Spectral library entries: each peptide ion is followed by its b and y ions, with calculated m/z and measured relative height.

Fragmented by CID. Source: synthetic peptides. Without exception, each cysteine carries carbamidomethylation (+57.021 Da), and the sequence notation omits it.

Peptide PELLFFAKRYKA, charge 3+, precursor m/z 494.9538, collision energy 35
227.103   1801 b2, 333.208   200 y5^2+, 340.187   700 b3, 368.727   600 y6^2+, 381.213   300 y3, 442.261   800 y7^2+, 453.271   500 b4, 473.773   900 b8^2+,
515.795   2100 y8^2+, 537.314   500 y4, 551.824   200 b9^2+, 572.337   3401 y9^2+, 600.339   600 b5, 628.879   10000 y10^2+, 633.356   200 b10^2+, 665.409   600 y5,
693.401   5400 y11^2+, 697.403   1000 b11^2+, 736.446   700 y6, 747.408   400 b6, 883.515   400 y7, 1030.583   200 y8

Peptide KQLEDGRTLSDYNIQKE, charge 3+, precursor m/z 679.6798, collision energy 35
257.161   200 b2, 259.153   200 y4^2+, 276.155   900 y2, 370.245   200 b3, 404.214   300 y3, 414.222   200 b7^2+, 464.746   100 b8^2+, 499.287   300 b4,
517.298   600 y4, 521.288   300 b9^2+, 564.804   300 b10^2+, 605.801   300 y10^2+, 614.314   2200 b5, 622.318   2100 b11^2+, 631.341   1899 y5, 671.336   500 b6,
703.849   800 b12^2+, 712.362   5000 y12^2+, 760.871   3799 b13^2+, 769.876   2200 y13^2+, 794.404   2100 y6, 817.413   3999 b14^2+, 827.437   200 b7, 834.397   1600 y14^2+,
881.442   10000 b15^2+, 890.939   5801 y15^2+, 909.431   200 y7, 928.485   300 b8, 945.489   2000 b16^2+, 954.969   5698 y16^2+, 996.463   300 y8, 1210.595   100 y10,
1423.718   100 y12, 1633.818   100 b14

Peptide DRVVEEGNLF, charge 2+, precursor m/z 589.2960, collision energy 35
272.135   100 b2, 279.170   400 y2, 371.204   100 b3, 450.235   900 y4, 470.272   1500 b4, 506.757   10000 b9^2+, 579.277   500 y5, 599.315   900 b5,
708.320   900 y6, 728.357   900 b6, 785.379   200 b7, 807.388   100 y7, 899.422   2000 b8, 906.457   100 y8, 1012.506   2100 b9

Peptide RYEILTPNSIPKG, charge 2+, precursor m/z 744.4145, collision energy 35
301.187   2600 y3, 414.271   200 y4, 449.214   200 b3, 501.303   100 y5, 520.311   100 y10^2+, 537.783   600 b9^2+, 562.298   400 b4, 584.832   200 y11^2+,
594.325   300 b10^2+, 615.346   200 y6, 642.851   100 b11^2+, 675.382   800 b5, 706.898   1200 b12^2+, 712.399   1600 y7, 776.430   1801 b6, 813.446   400 y8,
926.531   100 y9, 987.526   300 b8, 1039.615   300 y10, 1074.558   700 b9, 1187.642   10000 b10

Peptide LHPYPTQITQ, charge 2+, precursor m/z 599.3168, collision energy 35
248.124   3999 y2, 251.150   1200 b2, 348.203   100 b3, 355.187   200 b6^2+, 361.208   800 y3, 419.216   200 b7^2+, 475.758   1600 b8^2+, 489.267   800 y4,
511.266   3101 b4, 526.282   7798 b9^2+, 542.775   1500 y9^2+, 590.314   4199 y5, 608.319   300 b5, 687.367   3201 y6, 709.367   700 b6, 837.425   2900 b7,
850.430   500 y7, 947.483   1500 y8, 950.509   10000 b8, 1051.557   7700 b9

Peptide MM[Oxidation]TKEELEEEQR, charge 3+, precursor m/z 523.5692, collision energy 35
175.119   1169 y1, 216.614   260 y3^2+, 254.617   260 b4^2+, 279.083   1039 b2, 281.135   260 y4^2+, 303.178   1428 y2, 319.138   390 b5^2+, 345.656   519 y5^2+,
380.131   260 b3, 383.659   519 b6^2+, 402.198   1299 y6^2+, 432.220   3376 y3, 440.201   2856 b7^2+, 466.720   519 y7^2+, 504.722   3767 b8^2+, 561.263   6885 y4,
569.244   1169 b9^2+, 595.288   649 y9^2+, 633.765   390 b10^2+, 637.268   2598 b5, 645.812   10000 y10^2+, 690.305   4805 y5, 697.794   390 b11^2+, 719.330   5845 y11^2+,
766.311   1299 b6, 803.389   909 y6, 879.395   1299 b7, 1008.438   390 b8, 1061.475   130 y8

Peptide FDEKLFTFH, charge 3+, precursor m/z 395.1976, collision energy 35
156.077   800 y1, 260.624   100 b4^2+, 263.103   2300 b2, 276.134   700 y4^2+, 303.145   1100 y2, 317.166   2100 b5^2+, 332.676   700 y5^2+, 404.193   1899 y3,
461.245   7402 y7^2+, 514.758   200 b8^2+, 518.759   10000 y8^2+, 551.261   1500 y4, 633.324   400 b5, 664.345   600 y5, 881.440   200 b7

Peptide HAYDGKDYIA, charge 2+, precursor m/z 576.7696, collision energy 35
203.139   137 y2, 209.103   2192 b2, 372.167   822 b3, 394.172   1233 b7^2+, 472.722   411 y8^2+, 475.704   2739 b8^2+, 481.229   274 y4, 487.194   2054 b4,
532.246   10000 b9^2+, 544.215   1644 b5, 666.346   1233 y6, 672.310   1233 b6, 781.373   959 y7, 787.337   1506 b7, 944.436   3289 y8, 950.400   822 b8,
1015.473   959 y9

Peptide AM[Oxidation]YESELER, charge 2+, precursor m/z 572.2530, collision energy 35
175.119   300 y1, 219.080   2200 b2, 304.162   600 y2, 382.143   1100 b3, 417.246   1100 y3, 463.217   500 y7^2+, 511.186   1500 b4, 536.734   4600 y8^2+,
546.288   800 y4, 598.218   300 b5, 633.320   3401 y5, 727.260   300 b6, 762.363   2500 y6, 840.344   300 b7, 925.426   10000 y7, 969.387   500 b8